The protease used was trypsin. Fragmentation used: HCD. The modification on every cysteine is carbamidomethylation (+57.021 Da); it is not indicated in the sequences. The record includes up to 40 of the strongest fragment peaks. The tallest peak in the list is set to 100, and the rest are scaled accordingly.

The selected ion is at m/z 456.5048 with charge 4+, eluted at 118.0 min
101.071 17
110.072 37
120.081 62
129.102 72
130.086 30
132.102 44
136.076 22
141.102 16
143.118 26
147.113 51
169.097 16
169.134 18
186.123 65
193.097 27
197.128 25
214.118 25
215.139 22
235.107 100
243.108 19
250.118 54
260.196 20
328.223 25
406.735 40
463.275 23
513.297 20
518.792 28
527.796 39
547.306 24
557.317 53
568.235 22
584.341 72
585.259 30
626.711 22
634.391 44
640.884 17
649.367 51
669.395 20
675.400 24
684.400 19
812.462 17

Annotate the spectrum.
101.07 → immonium Q
110.07 → immonium H
129.10 → y1-H2O
130.09 → y1-NH3
147.11 → y1
186.12 → a2
214.12 → b2
406.74 → y7^2+
463.28 → y8^2+
518.79 → y9-H2O^2+
527.80 → y9^2+
547.31 → y5
584.34 → y10^2+
640.88 → y11^2+
675.40 → y6
684.40 → y12^2+
812.46 → y7

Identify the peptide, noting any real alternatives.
{"NVNQSLLELHKLATDK": 0.99}

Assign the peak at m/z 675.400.
The annotation at m/z 675.400 is y6, which stands for the last 6 residues (KLATDK), charge 1+.